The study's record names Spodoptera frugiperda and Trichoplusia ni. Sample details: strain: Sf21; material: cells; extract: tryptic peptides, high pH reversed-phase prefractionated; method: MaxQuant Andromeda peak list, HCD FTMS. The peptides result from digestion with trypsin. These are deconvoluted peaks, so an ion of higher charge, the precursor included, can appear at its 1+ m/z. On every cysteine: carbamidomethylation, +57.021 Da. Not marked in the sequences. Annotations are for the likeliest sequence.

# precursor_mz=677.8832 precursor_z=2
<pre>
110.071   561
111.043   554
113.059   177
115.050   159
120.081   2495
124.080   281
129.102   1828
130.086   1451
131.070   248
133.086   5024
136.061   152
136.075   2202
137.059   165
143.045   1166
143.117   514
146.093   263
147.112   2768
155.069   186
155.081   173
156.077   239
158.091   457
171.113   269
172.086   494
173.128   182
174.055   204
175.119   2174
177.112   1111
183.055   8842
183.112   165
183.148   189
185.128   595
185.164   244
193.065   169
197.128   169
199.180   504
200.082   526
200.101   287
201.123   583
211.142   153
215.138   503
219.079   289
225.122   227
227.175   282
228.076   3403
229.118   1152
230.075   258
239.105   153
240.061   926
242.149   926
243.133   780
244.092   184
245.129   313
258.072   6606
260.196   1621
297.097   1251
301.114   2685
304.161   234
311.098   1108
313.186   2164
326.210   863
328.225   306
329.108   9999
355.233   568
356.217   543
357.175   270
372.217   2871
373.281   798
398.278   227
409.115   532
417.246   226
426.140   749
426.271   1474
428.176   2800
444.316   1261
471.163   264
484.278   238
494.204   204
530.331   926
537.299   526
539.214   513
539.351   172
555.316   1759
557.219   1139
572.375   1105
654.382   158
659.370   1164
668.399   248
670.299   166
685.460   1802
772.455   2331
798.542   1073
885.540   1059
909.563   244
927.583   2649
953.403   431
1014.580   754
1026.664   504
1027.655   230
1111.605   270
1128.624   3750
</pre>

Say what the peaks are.
y1 +K 147.112
y2 +I 260.196
y3 +I 373.281
y4 +A 444.316
y5 +Q 572.375
y6 +I 685.460
y7 +I 798.542
y8 +E 927.583
b1 +(fo)-N 143.045
b2 +D 258.072
b3 +A 329.108
b4 +V 428.176
b5 +E 557.219
b6 +I 670.299
y1-H2O 129.102
y1-NH3 130.086
b2-H2O 240.061
b3-H2O 311.098
a1 115.050
a2 230.075
a3 301.114
internal IQA 313.186
internal IIQ 355.233
internal EII 356.217
internal IIQA 426.271
internal EIIQ 484.278

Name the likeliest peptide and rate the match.
(fo)-NDAVEIIQAIIK 85%

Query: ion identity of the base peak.
The identity of the m/z 329.108 peak is b3: the first 3 residues (NDA), charge 1+.

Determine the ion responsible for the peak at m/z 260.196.
The ion y2 accounts for m/z 260.196: the last 2 residues (IK), charge 1+.